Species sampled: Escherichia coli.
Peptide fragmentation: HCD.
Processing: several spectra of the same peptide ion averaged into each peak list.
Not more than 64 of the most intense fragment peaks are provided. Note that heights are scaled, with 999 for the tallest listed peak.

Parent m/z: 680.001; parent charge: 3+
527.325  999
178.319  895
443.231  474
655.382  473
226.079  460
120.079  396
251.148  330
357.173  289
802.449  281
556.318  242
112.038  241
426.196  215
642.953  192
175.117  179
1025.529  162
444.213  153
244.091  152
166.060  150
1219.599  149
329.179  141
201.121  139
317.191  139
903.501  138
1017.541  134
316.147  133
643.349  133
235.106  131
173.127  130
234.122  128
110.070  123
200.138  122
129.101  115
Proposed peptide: (+42.01)-SNLSLDFSDNTFQPLAAR
Confidence in the match: 0.99
PTMs: acetylation on the N-terminus
Elemental formula: C89H136N24O31
Calculated mass: 2036.9803 Da
Backbone bonds with an ion: 10 of 17
Species: Escherichia coli
Fragment annotation:
527.325  y5
655.382  y6
226.079  b2-18
120.079  imm(F)
357.173  b3
802.449  y7
426.196  b4-18
175.117  y1
244.091  b2
1219.599  y11
329.179  a3
201.121  int(LS)
317.191  y3
903.501  y8
1017.541  y9
316.147  int(SLD)
235.106  int(FS)
173.127  int(LS-28)